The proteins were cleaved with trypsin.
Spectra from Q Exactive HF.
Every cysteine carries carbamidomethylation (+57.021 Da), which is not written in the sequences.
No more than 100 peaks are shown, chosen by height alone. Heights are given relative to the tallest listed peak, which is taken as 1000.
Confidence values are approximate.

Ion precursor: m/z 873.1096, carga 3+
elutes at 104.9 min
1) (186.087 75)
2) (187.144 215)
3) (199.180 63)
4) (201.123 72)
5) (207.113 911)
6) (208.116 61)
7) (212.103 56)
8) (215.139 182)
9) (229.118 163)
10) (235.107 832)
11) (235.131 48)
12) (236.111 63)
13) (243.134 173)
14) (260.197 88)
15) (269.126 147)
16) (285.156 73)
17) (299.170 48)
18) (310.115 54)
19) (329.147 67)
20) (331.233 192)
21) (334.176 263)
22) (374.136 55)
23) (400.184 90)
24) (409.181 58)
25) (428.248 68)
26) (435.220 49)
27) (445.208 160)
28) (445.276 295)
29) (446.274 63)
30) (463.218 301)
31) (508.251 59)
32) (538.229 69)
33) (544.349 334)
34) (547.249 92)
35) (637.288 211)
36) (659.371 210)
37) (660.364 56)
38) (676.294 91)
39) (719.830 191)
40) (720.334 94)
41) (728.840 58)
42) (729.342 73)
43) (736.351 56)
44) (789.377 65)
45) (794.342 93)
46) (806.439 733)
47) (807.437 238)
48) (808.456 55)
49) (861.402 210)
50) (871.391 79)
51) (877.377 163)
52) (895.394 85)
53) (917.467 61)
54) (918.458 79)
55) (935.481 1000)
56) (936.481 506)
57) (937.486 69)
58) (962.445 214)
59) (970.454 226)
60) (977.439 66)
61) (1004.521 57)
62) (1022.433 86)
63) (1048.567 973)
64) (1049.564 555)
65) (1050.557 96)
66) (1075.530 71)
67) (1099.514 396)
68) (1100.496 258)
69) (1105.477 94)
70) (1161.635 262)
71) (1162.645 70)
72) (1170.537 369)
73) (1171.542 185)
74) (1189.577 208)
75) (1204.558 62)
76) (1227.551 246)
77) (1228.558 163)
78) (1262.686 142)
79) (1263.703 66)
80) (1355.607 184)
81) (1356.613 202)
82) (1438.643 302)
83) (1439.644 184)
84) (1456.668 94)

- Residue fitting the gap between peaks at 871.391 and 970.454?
  The difference is 99.063, which corresponds to valine (V), residue mass 99.068.

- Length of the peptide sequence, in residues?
  24 amino acid residues.

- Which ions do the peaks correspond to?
  260.197 y2 +IK, 331.233 y3 +A, 445.276 y4 +N, 544.349 y5 +V, 659.371 y6 +D, 806.439 y7 +F, 935.481 y8 +E, 1048.567 y9 +L, 1161.635 y10 +L, 1262.686 y11 +T, 235.107 b2 +SF, 334.176 b3 +V, 463.218 b4 +E, 871.391 b8, 970.454 b9 +V, 1099.514 b10 +E, 1170.537 b11 +A, 1227.551 b12 +G, 1355.607 b13 +Q, 1456.668 b14 +T, 728.840 b14 2+, 428.248 y4-NH3, 917.467 y8-H2O, 918.458 y8-NH3, 445.208 b4-H2O, 1438.643 b14-H2O, 719.830 b14-H2O 2+, 207.113 a2, 435.220 a4, 186.087 int(GQ), 187.144 int(TL-CO), 201.123 int(VE-CO), 215.139 int(TL), 229.118 int(VE), 243.134 int(LE), 285.156 int(VNA), 299.170 int(NAI), 310.115 int(GDH), 329.147 int(DVN), 400.184 int(DVNA), 409.181 int(VGDH), 208.116 a2 13C, 236.111 b2 13C, 720.334 b14-H2O 2+ 13C, 729.342 b14 2+ 13C, 807.437 y7 13C, 936.481 y8 13C, 937.486 y8 13C2, 1049.564 y9 13C, 1162.645 y10 13C, 1171.542 b11 13C, 1228.558 b12 13C, 1356.613 b13 13C, 1439.644 b14-H2O 13C

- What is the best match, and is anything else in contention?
  SFVEVGDHVEAGQTLLEFDVNAIK
Posterior probability: 99%

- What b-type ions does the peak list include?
  b2, b3, b4, b8, b9, b10, b11, b12, b13 and b14.

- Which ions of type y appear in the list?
  y2, y3, y4, y5, y6, y7, y8, y9, y10 and y11.

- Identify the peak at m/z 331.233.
  The peak at m/z 331.233 belongs to y3, i.e. the last 3 residues (AIK), charge 1+.

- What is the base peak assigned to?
  You are looking at y8 at m/z 935.481, which corresponds to the last 8 residues (EFDVNAIK), charge 1+.